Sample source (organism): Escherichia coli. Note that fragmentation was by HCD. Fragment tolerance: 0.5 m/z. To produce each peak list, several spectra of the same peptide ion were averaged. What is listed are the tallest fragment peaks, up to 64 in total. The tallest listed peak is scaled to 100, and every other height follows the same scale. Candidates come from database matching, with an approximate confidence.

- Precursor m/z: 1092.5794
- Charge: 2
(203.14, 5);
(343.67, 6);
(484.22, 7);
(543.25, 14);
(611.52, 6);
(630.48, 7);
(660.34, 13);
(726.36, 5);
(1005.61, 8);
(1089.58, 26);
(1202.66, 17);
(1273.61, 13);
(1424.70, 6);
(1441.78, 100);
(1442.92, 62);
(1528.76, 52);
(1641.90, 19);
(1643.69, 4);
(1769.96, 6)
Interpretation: IAMVQLSPAALGNDMAAIELR
Conf.: good, 90%
Modified residues: none; Chemical formula: C94H162N26O29S2; Share of listed intensity explained: 85%; Taxon: Escherichia coli; Order taken from the database: I1-V4, P8-A9, G12-R21
Peak assignments: y10 1089.58, y11 1202.66, y12 1273.61, y14 1441.78, y15 1528.76, y16 1641.90, y17 1769.96, b5 543.25, y14-NH3 1424.70, b7-NH3 726.36, y14 isotope 1442.92